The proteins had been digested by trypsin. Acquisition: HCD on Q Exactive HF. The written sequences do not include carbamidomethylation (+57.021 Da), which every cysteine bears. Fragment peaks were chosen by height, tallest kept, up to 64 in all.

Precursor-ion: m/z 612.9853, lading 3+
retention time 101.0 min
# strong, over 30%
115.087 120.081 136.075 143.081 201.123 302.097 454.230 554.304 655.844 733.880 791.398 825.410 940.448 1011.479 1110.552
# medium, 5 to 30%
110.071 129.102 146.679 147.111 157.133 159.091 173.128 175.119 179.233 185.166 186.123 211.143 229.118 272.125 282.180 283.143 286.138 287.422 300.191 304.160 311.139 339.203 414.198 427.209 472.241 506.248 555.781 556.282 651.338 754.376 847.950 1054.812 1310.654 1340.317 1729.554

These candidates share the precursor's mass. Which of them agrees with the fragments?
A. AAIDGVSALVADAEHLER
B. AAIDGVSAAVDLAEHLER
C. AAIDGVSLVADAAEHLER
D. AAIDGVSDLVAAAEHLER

C
The b and y ions that match come to 11 for A, 10 for B, 16 for C and 11 for D.

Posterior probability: 0.99
Annotated peaks: H immonium (110.071); a2 (115.087); b2 (143.081); SL-CO internal (173.128); y1 (175.119); SL internal (201.123); ID internal (229.118); DGV internal (272.125); VSL-H2O internal (282.180); IDG internal (286.138); VSL internal (300.191); y2 (304.160); y9++ (506.248); y4 (554.304); y10++ (555.781); y10++ M+1 (556.282); y12++ (655.844); y14++ (733.880); y6 (754.376); y15++ (791.398); y7 (825.410); y16++ (847.950); y8 (940.448); y9 (1011.479); y10 (1110.552); y12 (1310.654)